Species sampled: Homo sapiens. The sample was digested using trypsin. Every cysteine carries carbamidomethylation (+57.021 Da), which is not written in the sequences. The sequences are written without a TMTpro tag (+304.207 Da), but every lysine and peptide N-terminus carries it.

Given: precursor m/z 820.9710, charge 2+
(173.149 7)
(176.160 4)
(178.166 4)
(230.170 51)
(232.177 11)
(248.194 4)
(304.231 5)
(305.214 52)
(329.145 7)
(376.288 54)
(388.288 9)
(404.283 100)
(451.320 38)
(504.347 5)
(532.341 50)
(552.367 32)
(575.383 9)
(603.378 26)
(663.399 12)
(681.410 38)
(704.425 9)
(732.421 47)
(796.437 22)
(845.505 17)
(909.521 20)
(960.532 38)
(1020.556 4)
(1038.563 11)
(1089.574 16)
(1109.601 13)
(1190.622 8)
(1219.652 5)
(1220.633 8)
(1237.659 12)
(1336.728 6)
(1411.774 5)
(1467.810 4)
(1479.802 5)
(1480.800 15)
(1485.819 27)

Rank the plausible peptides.
1. VQAELDETK (confidence 99%)

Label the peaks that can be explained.
451.320 y(1) +K, 552.367 y(2) +T, 681.410 y(3) +E, 796.437 y(4) +D, 909.521 y(5) +L, 1038.563 y(6) +E, 1109.601 y(7) +A, 1237.659 y(8) +Q, 404.283 b(1) +V, 532.341 b(2) +Q, 603.378 b(3) +A, 732.421 b(4) +E, 845.505 b(5) +L, 960.532 b(6) +D, 1089.574 b(7) +E, 1190.622 b(8) +T, 663.399 y(3)-H2O, 1020.556 y(6)-H2O, 1219.652 y(8)-H2O, 1220.633 y(8)-NH3, 376.288 a(1), 504.347 a(2), 575.383 a(3), 704.425 a(4), 329.145 int. QAE, 305.214 intact tag

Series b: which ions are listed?
b1, b2, b3, b4, b5, b6, b7 and b8.

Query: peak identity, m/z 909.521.
At m/z 909.521 the ion is y(5), which denotes the last 5 residues (LDETK), charge 1+.